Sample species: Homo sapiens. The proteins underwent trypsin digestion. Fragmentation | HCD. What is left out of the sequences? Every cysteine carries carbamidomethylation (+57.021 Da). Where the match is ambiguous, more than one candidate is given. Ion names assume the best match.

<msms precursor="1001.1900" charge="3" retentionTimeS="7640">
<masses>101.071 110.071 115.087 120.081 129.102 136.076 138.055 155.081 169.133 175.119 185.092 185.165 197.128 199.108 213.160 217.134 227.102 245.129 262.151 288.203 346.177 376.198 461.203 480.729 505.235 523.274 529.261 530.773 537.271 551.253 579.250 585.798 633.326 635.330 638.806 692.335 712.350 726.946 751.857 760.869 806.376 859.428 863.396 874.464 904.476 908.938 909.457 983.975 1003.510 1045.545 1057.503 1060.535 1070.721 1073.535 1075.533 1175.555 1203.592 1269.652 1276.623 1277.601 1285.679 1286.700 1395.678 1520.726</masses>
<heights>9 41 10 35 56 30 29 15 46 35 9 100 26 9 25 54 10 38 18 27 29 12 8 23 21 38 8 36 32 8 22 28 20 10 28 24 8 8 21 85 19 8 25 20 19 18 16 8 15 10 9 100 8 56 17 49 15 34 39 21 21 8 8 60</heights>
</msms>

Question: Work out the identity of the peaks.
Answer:
y1 175.119
y2 262.151
y3 376.198
y4 505.235
y5 633.326
y7 874.464
y8 1003.510
y9 1060.535
y9 2+ 530.773
y10 1175.555
y11 1276.623
y11 2+ 638.806
y12 2+ 712.350
y13 1520.726
y13 2+ 760.869
b2 213.160
b8 904.476
b10 1075.533
b12 1285.679
y2-NH3 245.129
y13-H2O 2+ 751.857
a2 185.165
int. GP 155.081
int. PV-CO 169.133
int. PS 185.092
int. PV 197.128
int. PFT 346.177
int. PFTN(deam) 461.203
int. PSQEH 579.250
int. PSQEHL 692.335
immonium Q 101.071
immonium H 110.071
immonium F 120.081

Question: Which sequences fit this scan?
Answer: VIPSQEHLNGPLPVPFTN(deam)GEIQKENSR [90%]

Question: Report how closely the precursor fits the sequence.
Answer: The calculated m/z is 1001.1841, so the error is +5.9 ppm.

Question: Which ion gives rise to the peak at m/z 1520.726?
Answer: The peak at m/z 1520.726 comes from y13, that is, the last 13 residues (PFTNGEIQKENSR), charge 1+.

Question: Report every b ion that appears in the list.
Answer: b2, b8, b10 and b12.

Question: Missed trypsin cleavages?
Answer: The number of missed sites is 1: after K23.